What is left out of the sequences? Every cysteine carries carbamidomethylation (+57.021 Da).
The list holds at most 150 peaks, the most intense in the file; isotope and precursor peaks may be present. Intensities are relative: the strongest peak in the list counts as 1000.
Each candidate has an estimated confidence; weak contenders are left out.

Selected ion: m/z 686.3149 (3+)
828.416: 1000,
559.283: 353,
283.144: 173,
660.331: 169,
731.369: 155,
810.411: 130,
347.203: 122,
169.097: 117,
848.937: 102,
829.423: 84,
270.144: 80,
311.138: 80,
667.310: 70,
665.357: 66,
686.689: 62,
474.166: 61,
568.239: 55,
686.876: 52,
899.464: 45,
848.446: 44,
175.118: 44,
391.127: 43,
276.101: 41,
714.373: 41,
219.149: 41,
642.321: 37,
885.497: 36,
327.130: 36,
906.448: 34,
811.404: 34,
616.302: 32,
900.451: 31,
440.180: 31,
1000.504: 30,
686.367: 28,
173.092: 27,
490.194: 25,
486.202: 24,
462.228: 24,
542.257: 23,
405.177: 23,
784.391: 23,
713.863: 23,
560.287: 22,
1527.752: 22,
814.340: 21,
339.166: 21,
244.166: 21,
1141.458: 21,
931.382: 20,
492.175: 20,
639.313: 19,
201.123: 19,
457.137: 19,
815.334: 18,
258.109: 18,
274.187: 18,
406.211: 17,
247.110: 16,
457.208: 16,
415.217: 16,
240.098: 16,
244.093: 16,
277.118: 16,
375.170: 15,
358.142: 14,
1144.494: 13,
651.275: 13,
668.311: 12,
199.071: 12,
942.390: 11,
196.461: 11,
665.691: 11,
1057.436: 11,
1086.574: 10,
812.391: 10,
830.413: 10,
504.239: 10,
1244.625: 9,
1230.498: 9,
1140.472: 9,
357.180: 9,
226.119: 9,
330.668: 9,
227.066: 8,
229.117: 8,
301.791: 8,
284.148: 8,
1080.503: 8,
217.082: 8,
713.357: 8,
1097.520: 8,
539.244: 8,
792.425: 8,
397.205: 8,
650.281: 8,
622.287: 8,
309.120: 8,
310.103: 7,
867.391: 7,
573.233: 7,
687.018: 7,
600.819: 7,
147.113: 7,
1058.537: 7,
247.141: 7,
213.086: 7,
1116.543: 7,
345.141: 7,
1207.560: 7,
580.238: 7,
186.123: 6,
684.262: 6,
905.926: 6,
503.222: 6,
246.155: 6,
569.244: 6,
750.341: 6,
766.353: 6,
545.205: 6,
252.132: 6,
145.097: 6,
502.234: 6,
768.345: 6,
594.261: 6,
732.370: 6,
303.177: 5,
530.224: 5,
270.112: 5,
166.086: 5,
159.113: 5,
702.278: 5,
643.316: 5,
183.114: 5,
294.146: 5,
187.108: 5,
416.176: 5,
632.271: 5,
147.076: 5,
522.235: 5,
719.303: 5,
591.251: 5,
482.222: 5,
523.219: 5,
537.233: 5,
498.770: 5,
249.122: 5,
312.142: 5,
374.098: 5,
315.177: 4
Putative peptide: YFEQVM(+15.99)QDTAPATPDTAR (confidence 0.99)
PTMs: oxidation on M6
Calculated monoisotopic mass: 2055.9208 Da
Mass error: +1.0 ppm
Bond coverage: 16 of 17
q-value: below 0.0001
Protein match: Cytochrome P450 (SMACR_07502, A0A8S8ZDS4)
Organism: Sordaria macrospora
Measured neutral mass: 2055.923 Da
Order not fixed by the main ion series: Y1-F2
Marked peaks: TA-CO internal 145.097 | AP internal 169.097 | TA internal 173.092 | y1 175.118 | DT-H2O internal 199.071 | PD internal 213.086 | DT internal 217.082 | EQ-H2O internal 240.098 | QD internal 244.093 | y2 246.155 | VM(+15.99) internal 247.110 | FE-CO internal 249.122 | TAP-H2O internal 252.132 | EQ internal 258.109 | TAP internal 270.144 | M(+15.99)Q internal 276.101 | FE internal 277.118 | a2 283.144 | a2 isotope 284.148 | b2 311.138 | b2 isotope 312.142 | QDT-H2O internal 327.130 | y6(2+) 330.668 | QDT internal 345.141 | y3 347.203 | y7-H2O(2+) 357.180 | QVM(+15.99) internal 375.170 | M(+15.99)QD internal 391.127 | FEQ internal 405.177 | QDTA internal 416.176 | b3 440.180 | y4 462.228 | PATPD internal 482.222 | VM(+15.99)QD internal 490.194 | M(+15.99)QDT internal 492.175 | y5-NH3 542.257 | y5 559.283 | y5 isotope 560.287 | b4 568.239 | b4 isotope 569.244 | a5 639.313 | y6-H2O 642.321 | b5-NH3 650.281 | y6 660.331 | b5 667.310 | b5 isotope 668.311 | y7-H2O 713.357 | y7 731.369 | y7 isotope 732.370 | b6-CH4SO 750.341 | y8-H2O 810.411 | y8-NH3 811.404 | b6 814.340 | y8 828.416 | y8 isotope 829.423 | y9 899.464 | b7 942.390 | y10 1000.504 | b8 1057.436 | y11-H2O 1097.520 | b9-H2O 1140.472 | b9-NH3 1141.458

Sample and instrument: Species: Sordaria macrospora. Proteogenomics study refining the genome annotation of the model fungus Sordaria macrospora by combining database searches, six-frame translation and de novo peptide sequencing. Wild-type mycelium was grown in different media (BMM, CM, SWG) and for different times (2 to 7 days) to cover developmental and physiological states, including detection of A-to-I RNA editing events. The sample: strain: R19027 (wild type); genotype: wild type; genome: PRJNA391581; material: mycelium; time: 7 days; medium: BMM liquid medium; method: trypsin digestion, pH 8. Enzyme: trypsin.